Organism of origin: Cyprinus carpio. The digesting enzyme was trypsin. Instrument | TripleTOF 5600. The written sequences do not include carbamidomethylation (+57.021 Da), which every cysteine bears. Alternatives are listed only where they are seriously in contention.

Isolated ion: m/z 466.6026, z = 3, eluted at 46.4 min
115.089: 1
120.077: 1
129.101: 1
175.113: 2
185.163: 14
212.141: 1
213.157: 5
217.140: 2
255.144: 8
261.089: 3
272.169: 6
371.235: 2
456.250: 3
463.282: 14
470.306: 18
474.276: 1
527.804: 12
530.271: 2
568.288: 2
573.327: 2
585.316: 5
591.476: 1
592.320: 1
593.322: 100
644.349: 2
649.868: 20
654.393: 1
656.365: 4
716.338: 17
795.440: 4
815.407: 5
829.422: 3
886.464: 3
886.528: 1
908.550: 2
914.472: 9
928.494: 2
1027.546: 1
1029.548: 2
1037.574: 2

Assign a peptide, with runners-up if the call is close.
1. VIMELRADVVPR [near certain]

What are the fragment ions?
185.163 is a2, 213.157 is b2, 255.144 is y2-NH3, 261.089 is internal ME, 272.169 is y2, 371.235 is y3, 463.282 is y8++, 470.306 is y4, 527.804 is y9++, 530.271 is internal MELR, 593.322 is y10++, 649.868 is y11++, 656.365 is y6, 795.440 is b7-H2O, 928.494 is b8, 1027.546 is b9, 1037.574 is y9-NH3

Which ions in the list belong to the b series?
b2, b8 and b9.